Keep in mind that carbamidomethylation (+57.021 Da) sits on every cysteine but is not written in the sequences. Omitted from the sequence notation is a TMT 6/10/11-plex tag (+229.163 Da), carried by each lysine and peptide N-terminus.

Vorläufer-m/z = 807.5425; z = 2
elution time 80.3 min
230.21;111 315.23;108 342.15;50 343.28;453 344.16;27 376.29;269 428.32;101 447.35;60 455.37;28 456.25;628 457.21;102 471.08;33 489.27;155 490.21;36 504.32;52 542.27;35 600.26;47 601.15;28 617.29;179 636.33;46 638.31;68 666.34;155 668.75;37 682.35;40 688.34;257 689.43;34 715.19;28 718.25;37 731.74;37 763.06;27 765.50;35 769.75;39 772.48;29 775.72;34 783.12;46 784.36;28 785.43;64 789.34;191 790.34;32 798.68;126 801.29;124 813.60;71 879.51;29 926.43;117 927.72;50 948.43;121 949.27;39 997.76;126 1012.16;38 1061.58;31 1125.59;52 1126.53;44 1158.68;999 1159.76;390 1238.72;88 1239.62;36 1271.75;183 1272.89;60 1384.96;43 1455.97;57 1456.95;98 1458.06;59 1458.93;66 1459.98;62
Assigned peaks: y8 = 1158.68 | b2 = 456.25 | b1 = 343.28 | y8 M+1 = 1159.76 | y1 = 376.29 | y4 = 688.34 | y9 = 1271.75 | y3 = 617.29 | y2 = 489.27 | b4 = 666.34 | b7 = 997.76 | precursor-H2O(2+) = 798.68 | y5 = 801.29 | y6 = 948.43 | b6 = 926.43 | a1 = 315.23 | b2 M+1 = 457.21 | a2 = 428.32 | b9 = 1238.72 | b5 = 813.60 | a4 = 638.31 | a5 = 785.43 | y9 M+1 = 1272.89 | b8 = 1125.59 | y3-NH3 = 600.26 | y9(2+) = 636.33 | b8 M+1 = 1126.53 | y6 M+1 = 949.27 | b9 M+1 = 1239.62 | y2 M+1 = 490.21 | y4 M+1 = 689.43 | y7 = 1061.58
Rank 1: LLPLFLAQLK, secure
Elemental formula: C74[13C]8H138N14[15N]2O16
Calculated mass: 1613.0686 Da
Bond coverage: 9 of 9
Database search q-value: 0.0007
Measured neutral mass: 1613.070 Da
Cleavage: one end was not made by the enzyme
Order not fixed by the main ion series: none

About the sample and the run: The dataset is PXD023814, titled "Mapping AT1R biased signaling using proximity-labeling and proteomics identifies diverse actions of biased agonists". The biological material was derived from Homo sapiens. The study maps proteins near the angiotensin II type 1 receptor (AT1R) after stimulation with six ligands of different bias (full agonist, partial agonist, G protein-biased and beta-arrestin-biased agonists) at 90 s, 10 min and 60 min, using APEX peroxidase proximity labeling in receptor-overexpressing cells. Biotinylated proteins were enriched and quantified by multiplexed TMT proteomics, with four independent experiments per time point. Sample conditions: material: cells (streptavidin-enriched proximity-labeled proteins); genotype: doxycycline-inducible AT1R-APEX overexpression; extract: biotin-streptavidin enrichment; method: TMT multiplexed labeling, Orbitrap. Protein digestion was performed with trypsin. Dissociation method: CID. Fragments were measured at unit resolution, so match them within 0.5 m/z.